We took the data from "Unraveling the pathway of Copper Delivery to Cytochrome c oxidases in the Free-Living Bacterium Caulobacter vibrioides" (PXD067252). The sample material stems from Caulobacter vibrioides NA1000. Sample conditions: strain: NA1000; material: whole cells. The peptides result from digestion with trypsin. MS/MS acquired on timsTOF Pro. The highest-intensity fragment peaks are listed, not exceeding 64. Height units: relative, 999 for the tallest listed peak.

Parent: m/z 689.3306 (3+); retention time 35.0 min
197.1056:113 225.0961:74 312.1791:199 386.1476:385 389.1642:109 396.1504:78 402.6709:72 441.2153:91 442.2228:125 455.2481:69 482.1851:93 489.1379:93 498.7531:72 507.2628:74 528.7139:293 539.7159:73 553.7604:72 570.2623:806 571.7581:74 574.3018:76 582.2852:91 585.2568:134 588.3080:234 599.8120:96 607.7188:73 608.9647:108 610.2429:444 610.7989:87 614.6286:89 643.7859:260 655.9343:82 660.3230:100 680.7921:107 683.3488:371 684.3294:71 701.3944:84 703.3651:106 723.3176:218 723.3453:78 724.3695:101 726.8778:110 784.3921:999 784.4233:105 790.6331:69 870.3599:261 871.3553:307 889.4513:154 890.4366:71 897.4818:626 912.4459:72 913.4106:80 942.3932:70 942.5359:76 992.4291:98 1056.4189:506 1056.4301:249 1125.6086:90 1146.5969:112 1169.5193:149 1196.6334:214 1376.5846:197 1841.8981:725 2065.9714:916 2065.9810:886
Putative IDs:
* SHPC(+57.02)QIM(+15.99)ADILTIEEHR (0.99)
PTMs: carbamidomethylation on C4 and oxidation on M7 | Elemental formula: C86H140N26O29S2 | Mass error: -1.0 ppm | Explained intensity: 62% | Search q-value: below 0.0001 | Protein match: Ornithine carbamoyltransferase (argF, Q9A653) | Taxon: Caulobacter vibrioides
Ion assignments: 197.11 a2 | 225.10 b2 | 312.18 y2 | 386.15 PC(+57.02)Q internal | 396.15 EEH internal | 441.22 y3 | 482.19 b4 | 528.71 b9 2+ | 570.26 y4 | 582.29 y14 3+ | 585.26 b10 2+ | 610.24 b5 | 660.32 y16 3+ | 683.35 y5 | 723.32 b6 | 784.39 y6 | 870.36 b7 | 897.48 y7 | 912.45 y15-H2O 2+ | 992.43 b9-CH4SO | 1056.42 b9 | 1125.61 y9 | 1169.52 b10 | 1196.63 y10 | 1841.90 y15 | 2065.98 p